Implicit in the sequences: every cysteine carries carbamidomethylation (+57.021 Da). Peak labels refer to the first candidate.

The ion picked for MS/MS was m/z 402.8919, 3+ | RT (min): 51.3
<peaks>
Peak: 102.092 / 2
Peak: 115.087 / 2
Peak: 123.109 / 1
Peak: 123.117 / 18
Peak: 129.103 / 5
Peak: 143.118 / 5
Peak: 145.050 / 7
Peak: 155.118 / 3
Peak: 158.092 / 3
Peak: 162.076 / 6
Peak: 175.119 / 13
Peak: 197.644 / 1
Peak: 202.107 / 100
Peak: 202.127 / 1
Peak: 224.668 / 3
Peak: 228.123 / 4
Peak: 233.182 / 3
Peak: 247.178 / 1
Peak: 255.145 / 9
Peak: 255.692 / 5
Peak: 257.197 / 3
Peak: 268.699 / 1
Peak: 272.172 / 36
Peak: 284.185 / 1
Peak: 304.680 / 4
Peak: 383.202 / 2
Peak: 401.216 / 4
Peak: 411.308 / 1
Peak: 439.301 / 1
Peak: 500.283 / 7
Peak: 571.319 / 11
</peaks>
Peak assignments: b2(2+) = 129.103; y1-NH3 = 158.092; y1 = 175.119; y2-NH3 = 255.145; b2 = 257.197; y2 = 272.172; y3-H2O = 383.202; y3 = 401.216; b4-H3PO4 = 439.301; y4 = 500.283; y5 = 571.319
Best match: KKS[+79.9663]IVAVEPR, near certain
Chemical formula: C50H92N15O17P
Calculated monoisotopic mass: 1205.6533 Da
Precursor error: +0.5 ppm
Bonds covered: 6 of 9
From protein: Zinc finger MYM-type protein 4 (ZMYM4, Q5VZL5)
Protein positions: 1179-1188
Neutral mass: 1205.654 Da

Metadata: Derived from Homo sapiens. Conditions of this sample: health: multiple myeloma; strain: MM.1S; extract: phosphopeptide enrichment (Fe3+-IMAC). Enzyme used for proteolysis: trypsin. Instrument = Q Exactive Plus; fragmentation = HCD.